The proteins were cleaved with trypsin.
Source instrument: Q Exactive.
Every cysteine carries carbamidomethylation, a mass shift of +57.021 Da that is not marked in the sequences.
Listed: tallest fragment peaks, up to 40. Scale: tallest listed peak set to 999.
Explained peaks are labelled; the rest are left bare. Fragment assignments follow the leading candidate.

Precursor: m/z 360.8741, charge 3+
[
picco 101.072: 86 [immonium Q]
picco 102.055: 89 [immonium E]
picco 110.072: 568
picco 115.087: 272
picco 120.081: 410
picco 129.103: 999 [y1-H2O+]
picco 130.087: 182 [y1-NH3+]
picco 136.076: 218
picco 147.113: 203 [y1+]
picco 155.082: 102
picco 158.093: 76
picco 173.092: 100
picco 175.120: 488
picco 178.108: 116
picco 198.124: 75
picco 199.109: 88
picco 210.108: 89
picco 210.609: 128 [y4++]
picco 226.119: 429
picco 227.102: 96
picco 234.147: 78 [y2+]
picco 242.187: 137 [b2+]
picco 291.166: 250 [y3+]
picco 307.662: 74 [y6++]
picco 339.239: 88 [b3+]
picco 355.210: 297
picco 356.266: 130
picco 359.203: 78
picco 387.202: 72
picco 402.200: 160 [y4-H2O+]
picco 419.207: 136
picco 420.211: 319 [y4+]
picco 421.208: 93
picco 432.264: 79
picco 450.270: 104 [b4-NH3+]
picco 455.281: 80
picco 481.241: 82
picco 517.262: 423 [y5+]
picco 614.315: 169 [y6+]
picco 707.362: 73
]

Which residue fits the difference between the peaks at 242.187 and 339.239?
The residue matching the gap of 97.052 is proline (P), residue mass 97.053.

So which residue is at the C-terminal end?
Lysine (K)

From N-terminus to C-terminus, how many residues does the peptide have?
10 residues in total.

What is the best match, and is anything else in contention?
KLPQPPEGSK
Match probability: 0.99

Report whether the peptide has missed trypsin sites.
1 altogether: after K1.

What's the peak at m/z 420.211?
The annotation at m/z 420.211 is y4+, which stands for the last 4 residues (EGSK), charge 1+.

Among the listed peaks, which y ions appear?
y1, y2, y3, y4, y5 and y6.

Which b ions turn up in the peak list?
b2 and b3.